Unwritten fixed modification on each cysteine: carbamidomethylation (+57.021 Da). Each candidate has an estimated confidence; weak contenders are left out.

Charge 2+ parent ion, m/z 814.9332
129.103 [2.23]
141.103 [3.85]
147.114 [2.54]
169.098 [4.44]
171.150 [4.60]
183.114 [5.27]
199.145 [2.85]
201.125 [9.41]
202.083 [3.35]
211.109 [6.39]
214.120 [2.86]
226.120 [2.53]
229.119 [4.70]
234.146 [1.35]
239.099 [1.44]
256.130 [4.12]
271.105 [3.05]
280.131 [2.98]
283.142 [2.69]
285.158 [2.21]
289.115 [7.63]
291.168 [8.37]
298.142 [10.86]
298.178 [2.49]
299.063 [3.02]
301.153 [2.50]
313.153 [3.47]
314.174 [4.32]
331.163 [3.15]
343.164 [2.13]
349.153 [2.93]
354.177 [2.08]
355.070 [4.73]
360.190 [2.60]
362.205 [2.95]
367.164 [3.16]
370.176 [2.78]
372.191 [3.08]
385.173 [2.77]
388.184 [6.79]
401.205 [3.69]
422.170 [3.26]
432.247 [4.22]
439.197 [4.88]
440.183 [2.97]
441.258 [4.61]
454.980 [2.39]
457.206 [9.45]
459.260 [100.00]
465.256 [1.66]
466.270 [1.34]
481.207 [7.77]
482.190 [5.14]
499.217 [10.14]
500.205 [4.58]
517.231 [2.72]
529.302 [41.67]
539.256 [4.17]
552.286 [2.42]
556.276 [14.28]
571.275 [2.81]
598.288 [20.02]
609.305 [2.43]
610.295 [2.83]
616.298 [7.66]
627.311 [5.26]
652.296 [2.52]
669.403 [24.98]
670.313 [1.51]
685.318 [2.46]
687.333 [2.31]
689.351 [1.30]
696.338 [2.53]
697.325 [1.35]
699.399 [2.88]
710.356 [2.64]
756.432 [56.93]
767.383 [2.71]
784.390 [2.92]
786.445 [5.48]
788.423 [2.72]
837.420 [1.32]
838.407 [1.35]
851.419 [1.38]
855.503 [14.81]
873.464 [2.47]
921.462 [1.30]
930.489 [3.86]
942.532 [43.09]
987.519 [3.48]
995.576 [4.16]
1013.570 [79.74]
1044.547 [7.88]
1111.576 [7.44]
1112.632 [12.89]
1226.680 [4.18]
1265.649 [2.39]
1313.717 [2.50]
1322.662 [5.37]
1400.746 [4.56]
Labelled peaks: {"y1-H2O": 129.10, "internal-PA-CO": 141.10, "y1": 147.11, "internal-PA": 169.10, "a2": 201.13, "internal-SN": 202.08, "b2-H2O": 211.11, "internal-NV": 214.12, "internal-PAG": 226.12, "b2": 229.12, "y2": 234.15, "internal-SSN-H2O": 271.11, "internal-SNV-H2O": 283.14, "internal-NVA": 285.16, "internal-SSN": 289.12, "y3": 291.17, "b3-H2O": 298.14, "internal-SPI": 298.18, "internal-SNV": 301.15, "internal-PAGS": 313.15, "y4": 362.21, "internal-SNVA": 372.19, "b4-H2O": 385.17, "internal-VSSN": 388.18, "y5": 459.26, "b5-H2O": 499.22, "b5-NH3": 500.21, "b5": 517.23, "b6-H2O": 598.29, "b6": 616.30, "y7": 669.40, "b7-NH3": 670.31, "b7": 687.33, "y8": 756.43, "y9": 855.50, "y10": 942.53, "y11": 1013.57, "y12": 1112.63, "y13": 1226.68, "y14": 1313.72, "y15": 1400.75}
Candidates, best first:
- (+42.01)-SVSSNVASVSPIPAGSK: 99%
PTMs: acetylation on the N-terminus
Elemental formula: C69H117N19O26
Share of listed intensity explained: 66%
Taxon: Homo sapiens
Precursor neutral mass: 1627.852 Da

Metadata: Organism of origin: Homo sapiens. Digestion of the proteins employed trypsin. Fragmentation = HCD.